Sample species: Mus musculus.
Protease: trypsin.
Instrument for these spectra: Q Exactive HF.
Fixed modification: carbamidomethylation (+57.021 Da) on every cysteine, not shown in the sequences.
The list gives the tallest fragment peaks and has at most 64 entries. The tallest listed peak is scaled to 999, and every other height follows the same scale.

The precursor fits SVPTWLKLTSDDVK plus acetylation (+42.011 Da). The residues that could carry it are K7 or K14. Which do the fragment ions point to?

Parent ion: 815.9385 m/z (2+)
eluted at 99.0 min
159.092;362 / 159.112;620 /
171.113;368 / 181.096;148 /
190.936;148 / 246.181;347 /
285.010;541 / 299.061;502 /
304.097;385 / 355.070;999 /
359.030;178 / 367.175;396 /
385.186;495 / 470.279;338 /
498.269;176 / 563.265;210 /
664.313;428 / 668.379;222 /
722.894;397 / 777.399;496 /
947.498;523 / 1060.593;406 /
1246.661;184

Modification at K7 explains y2 at 246.181, y6 at 664.313 and y7 at 777.399; modification at K14 does not. The site turns out to be K7: SVPTWLK(+42.01)LTSDDVK.

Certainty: 99%
Interpreted peaks:
246.18	y2 +VK
563.27	y5 +SDD
664.31	y6 +T
777.40	y7 +L
947.50	y8 +K(+42.01)
1060.59	y9 +L
1246.66	y10 +W
722.89	y12++ +PT
159.11	a2
367.18	int. PTW-H2O
385.19	int. PTW
470.28	int. WLK(+42.01)
498.27	int. PTWL
668.38	int. PTWLK(+42.01)
159.09	Imm-W